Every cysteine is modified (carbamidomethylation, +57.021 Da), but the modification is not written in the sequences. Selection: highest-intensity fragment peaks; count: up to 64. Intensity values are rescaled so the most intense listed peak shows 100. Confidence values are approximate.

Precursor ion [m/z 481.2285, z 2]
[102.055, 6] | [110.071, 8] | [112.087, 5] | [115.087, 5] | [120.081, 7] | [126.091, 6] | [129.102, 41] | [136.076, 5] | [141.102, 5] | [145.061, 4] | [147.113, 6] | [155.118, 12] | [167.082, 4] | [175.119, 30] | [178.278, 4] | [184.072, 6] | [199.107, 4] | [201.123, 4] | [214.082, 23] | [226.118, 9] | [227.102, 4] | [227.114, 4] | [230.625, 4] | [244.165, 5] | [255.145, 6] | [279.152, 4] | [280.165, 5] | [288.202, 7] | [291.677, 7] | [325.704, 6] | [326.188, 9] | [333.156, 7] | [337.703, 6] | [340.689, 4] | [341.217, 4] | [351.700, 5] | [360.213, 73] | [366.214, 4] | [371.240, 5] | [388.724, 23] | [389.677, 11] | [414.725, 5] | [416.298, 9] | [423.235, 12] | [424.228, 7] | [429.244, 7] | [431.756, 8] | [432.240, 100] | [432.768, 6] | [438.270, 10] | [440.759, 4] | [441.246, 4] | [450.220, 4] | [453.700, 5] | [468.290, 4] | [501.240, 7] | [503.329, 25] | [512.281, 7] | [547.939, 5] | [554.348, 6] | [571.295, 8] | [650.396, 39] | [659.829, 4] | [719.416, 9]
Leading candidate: SGS[Phospho]FLKSR, confident
Theoretical neutral mass: 960.4430 Da
Share of listed intensity explained: 50%
Bonds covered: 4 of 7
Observed mass: 960.442 Da
What each peak is: 112.087 [immonium R-NH3], 120.081 [immonium F], 145.061 [b2], 175.119 [y1], 214.082 [b3-H3PO4], 325.704 [y5^2], 360.213 [y6-H3PO4^2], 388.724 [y7-H3PO4^2], 432.240 [parent-H3PO4^2], 503.329 [y4], 650.396 [y5], 719.416 [y6-H3PO4]

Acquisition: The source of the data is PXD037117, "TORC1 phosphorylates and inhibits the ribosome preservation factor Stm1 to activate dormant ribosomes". Species listed for the study: Saccharomyces cerevisiae and Homo sapiens. Sample conditions: extract: phosphopeptides (Fe(III)-IMAC enrichment). Mass spectrometer used: Orbitrap Fusion Lumos.